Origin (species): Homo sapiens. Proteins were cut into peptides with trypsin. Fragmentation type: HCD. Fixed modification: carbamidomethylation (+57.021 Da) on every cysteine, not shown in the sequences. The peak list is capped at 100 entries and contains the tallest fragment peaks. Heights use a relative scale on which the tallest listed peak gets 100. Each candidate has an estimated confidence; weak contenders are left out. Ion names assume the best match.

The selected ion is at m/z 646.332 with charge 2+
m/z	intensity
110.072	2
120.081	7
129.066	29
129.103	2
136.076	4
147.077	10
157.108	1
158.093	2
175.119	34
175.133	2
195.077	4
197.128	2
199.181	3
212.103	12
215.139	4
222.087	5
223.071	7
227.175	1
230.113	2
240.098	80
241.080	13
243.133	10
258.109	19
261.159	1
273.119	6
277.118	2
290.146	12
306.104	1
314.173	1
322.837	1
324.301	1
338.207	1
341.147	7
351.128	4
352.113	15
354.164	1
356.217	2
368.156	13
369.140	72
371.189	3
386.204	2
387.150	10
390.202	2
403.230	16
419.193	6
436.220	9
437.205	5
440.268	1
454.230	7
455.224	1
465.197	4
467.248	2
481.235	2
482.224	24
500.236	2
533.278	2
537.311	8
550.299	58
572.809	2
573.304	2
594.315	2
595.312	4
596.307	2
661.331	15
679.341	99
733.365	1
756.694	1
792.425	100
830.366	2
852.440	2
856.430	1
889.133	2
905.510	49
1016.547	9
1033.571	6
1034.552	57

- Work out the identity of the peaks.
    175.119 y(1) +R
  290.146 y(2) +D
  403.230 y(3) +L
  550.299 y(4) +F
  679.341 y(5) +E
  792.425 y(6) +L
  905.510 y(7) +L
  1034.552 y(8) +Q(+0.98)
  258.109 b(2) +EQ
  387.150 b(3) +Q(+0.98)
  500.236 b(4) +L
  157.108 y(1)-H2O
  158.093 y(1)-NH3
  273.119 y(2)-NH3
  386.204 y(3)-NH3
  661.331 y(5)-H2O
  1016.547 y(8)-H2O
  572.809 y(9)-H2O^2+
  240.098 b(2)-H2O
  241.080 b(2)-NH3
  369.140 b(3)-H2O
  482.224 b(4)-H2O
  595.312 b(5)-H2O
  230.113 a(2)
  199.181 internal-LL-CO
  215.139 internal-Q(+0.98)L-CO
  227.175 internal-LL
  243.133 internal-Q(+0.98)L
  261.159 internal-FL
  277.118 internal-EF
  356.217 internal-Q(+0.98)LL
  390.202 internal-LEF
  120.081 imm(F)

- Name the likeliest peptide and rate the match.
  1. EQQ(+0.98)LLEFLDR [very strong]

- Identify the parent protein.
  Tetratricopeptide repeat protein 5 (TTC5, Q8N0Z6), residues 264 to 273.

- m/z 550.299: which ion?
  m/z 550.299: y(4), the last 4 residues (FLDR), charge 1+.

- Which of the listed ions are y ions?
  y1, y2, y3, y4, y5, y6, y7 and y8.

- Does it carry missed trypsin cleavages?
  Missed cleavages: none.